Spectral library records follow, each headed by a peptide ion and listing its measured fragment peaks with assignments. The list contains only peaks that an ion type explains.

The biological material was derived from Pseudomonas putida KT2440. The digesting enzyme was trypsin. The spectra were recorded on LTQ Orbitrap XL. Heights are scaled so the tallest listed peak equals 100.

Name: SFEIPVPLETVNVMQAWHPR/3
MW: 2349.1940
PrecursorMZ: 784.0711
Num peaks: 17
169.134 8 PV-CO internal
197.128 14 PV internal
207.112 100 a2
211.143 7 IP internal
235.107 83 b2
272.172 32 y2
340.186 12 EIP internal
364.150 85 b3
409.233 19 y3
839.428 81 y14^2+
925.434 20 y7
937.491 27 y16^2+
1024.522 3 y8
1138.561 26 y9
1338.670 11 y11
1467.744 6 y12
1677.870 12 y14
Probability correct: 99%